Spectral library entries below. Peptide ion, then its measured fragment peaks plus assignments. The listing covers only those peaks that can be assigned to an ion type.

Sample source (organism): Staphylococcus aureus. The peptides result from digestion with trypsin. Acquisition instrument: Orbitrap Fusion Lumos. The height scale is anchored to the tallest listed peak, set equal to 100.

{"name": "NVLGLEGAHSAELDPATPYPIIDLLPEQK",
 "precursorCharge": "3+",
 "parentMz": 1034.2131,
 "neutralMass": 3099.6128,
 "ions": [[136.0753,4,"Y immonium"],[169.0962,11,"int. PA"],[183.1481,9,"int. PI-CO"],[186.1226,14,"a2+"],[211.1430,7,"int. PI"],[214.1175,12,"b2+"],[233.1272,17,"int. PY-CO"],[252.1337,5,"int. PAT-H2O"],[261.1216,6,"int. PY"],[270.1436,11,"int. PAT"],[275.1705,5,"y2+"],[324.2264,4,"int. PII"],[327.2027,4,"b3+"],[355.1605,5,"int. PEQ"],[439.2526,14,"int. PIID"],[471.2568,4,"int. PYPI"],[501.2661,70,"y4+"],[552.3383,12,"int. PIIDL"],[614.3480,8,"y5+"],[665.4203,6,"int. PIIDLL"],[727.4326,8,"y6+"],[842.4583,16,"y7+"],[891.4617,7,"b9+"],[955.5438,25,"y8+"],[978.4952,5,"b10+"],[1049.5342,4,"b11+"],[1165.6803,94,"y10+"],[1178.5715,23,"b12+"],[1291.6536,24,"b13+"],[1328.7452,8,"y11+"],[1388.6934,6,"b14-H2O+"],[1389.6715,12,"b14-NH3+"],[1406.6887,100,"b14+"],[1425.7920,65,"y12+"],[1526.8480,7,"y13+"],[1574.7877,5,"b16+"],[1657.8097,12,"b17-H2O+"],[1675.8149,7,"b17+"]]}
Confidence in the match: 99%